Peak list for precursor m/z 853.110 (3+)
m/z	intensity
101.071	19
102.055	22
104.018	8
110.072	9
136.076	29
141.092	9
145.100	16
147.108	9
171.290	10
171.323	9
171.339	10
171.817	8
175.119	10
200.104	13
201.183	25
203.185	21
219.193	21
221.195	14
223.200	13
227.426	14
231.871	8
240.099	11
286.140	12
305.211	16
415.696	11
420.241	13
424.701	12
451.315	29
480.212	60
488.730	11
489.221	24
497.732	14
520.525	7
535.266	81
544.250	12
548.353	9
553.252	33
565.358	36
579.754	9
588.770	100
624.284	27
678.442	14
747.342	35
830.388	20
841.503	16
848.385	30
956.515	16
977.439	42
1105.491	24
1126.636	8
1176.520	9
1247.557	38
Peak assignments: y1 451.315; y2 565.358; y3 678.442; y4 841.503; y7 1126.636; b1 420.241; b2 535.266; b4 747.342; b5 848.385; b6 977.439; b7 1105.491; b8 1176.520; b9 1247.557; b5-18 830.388; internal AVD 286.140; immonium Q 101.071; immonium E 102.055; immonium Y 136.076; intact tag 305.211
Top candidate: [+304.2054]-DDPDTEQAALAAVDYINK[+304.2054] (confidence 99%)
Elemental formula: C97[13C]14H177N27[15N]2O39; Calculated monoisotopic mass: 2556.3169 Da; Explained intensity: 46%; Bonds covered: 13 of 17; Cleavage: one end was not made by the enzyme; Order taken from the database: P3-D4, L10-A11, A12-D14

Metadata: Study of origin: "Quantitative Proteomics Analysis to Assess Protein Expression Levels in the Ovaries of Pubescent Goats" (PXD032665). The analysed material came from Capra hircus. The sample: strain: Anhui white goat; material: ovary; itraq mix: prepubertal and pubertal ovaries. The enzyme used for digestion was trypsin. The mass spectrometer used for acquisition was Q Exactive HF.